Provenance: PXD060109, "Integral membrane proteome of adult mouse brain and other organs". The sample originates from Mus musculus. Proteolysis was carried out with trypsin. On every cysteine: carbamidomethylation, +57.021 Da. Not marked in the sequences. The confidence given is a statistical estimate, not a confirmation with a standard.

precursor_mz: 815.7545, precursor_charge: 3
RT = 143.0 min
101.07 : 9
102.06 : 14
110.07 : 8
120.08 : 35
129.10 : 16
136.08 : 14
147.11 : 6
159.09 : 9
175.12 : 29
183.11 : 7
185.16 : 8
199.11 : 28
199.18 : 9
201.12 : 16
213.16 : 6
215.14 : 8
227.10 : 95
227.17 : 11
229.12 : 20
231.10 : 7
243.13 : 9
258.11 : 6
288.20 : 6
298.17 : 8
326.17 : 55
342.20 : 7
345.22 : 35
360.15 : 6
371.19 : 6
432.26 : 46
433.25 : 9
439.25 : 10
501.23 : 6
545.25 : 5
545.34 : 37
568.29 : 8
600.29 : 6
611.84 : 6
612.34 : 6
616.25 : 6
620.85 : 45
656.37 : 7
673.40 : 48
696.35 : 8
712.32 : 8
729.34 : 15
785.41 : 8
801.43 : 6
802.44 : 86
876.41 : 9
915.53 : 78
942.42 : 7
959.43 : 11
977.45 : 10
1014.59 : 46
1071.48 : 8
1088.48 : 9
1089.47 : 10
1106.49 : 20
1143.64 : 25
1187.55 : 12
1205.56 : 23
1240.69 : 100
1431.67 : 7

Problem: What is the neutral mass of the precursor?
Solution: That works out to 2444.242 Da: (m/z − 1.00728) × 3.

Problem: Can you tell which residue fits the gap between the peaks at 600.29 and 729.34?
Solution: For a gap of 129.05, the match is glutamate (E), with residue mass 129.04.

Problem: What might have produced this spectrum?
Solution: LDLGSNEFTEVPEVLEQLSGLR
Assignment confidence: 99%

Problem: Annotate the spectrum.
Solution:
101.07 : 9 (Q immonium)
102.06 : 14 (E immonium)
110.07 : 8 (?)
120.08 : 35 (F immonium)
129.10 : 16 (?)
136.08 : 14 (?)
147.11 : 6 (?)
159.09 : 9 (?)
175.12 : 29 (y1)
183.11 : 7 (?)
185.16 : 8 (internal VL-CO)
199.11 : 28 (internal PE-CO)
199.18 : 9 (?)
201.12 : 16 (a2)
213.16 : 6 (internal VL)
215.14 : 8 (internal LE-CO)
227.10 : 95 (internal PE)
227.17 : 11 (?)
229.12 : 20 (b2)
231.10 : 7 (internal TE)
243.13 : 9 (internal LE)
258.11 : 6 (internal EQ)
288.20 : 6 (y2)
298.17 : 8 (?)
326.17 : 55 (internal EVP)
342.20 : 7 (b3)
345.22 : 35 (y3)
360.15 : 6 (?)
371.19 : 6 (internal LEQ)
432.26 : 46 (y4)
433.25 : 9 (?)
439.25 : 10 (internal PEVL)
501.23 : 6 (?)
545.25 : 5 (?)
545.34 : 37 (y5)
568.29 : 8 (?)
600.29 : 6 (b6)
611.84 : 6 (y11-H2O^2)
612.34 : 6 (y11-NH3^2)
616.25 : 6 (?)
620.85 : 45 (y11^2)
656.37 : 7 (y6-NH3)
673.40 : 48 (y6)
696.35 : 8 (internal PEVLEQ)
712.32 : 8 (b7-NH3)
729.34 : 15 (b7)
785.41 : 8 (y14^2)
801.43 : 6 (?)
802.44 : 86 (y7)
876.41 : 9 (b8)
915.53 : 78 (y8)
942.42 : 7 (?)
959.43 : 11 (b9-H2O)
977.45 : 10 (b9)
1014.59 : 46 (y9)
1071.48 : 8 (?)
1088.48 : 9 (b10-H2O)
1089.47 : 10 (b10-NH3)
1106.49 : 20 (b10)
1143.64 : 25 (y10)
1187.55 : 12 (b11-H2O)
1205.56 : 23 (b11)
1240.69 : 100 (y11)
1431.67 : 7 (b13)

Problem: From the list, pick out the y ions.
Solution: y1, y2, y3, y4, y5, y6, y7, y8, y9, y10, y11 and y14.

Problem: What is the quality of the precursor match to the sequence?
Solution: Error -0.7 ppm vs. calculated m/z 815.7551.

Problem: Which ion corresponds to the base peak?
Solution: m/z 1240.69 is labelled y11, which refers to the last 11 residues (PEVLEQLSGLR), charge 1+.

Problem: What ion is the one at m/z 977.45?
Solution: m/z 977.45 is labelled b9, which refers to the first 9 residues (LDLGSNEFT), charge 1+.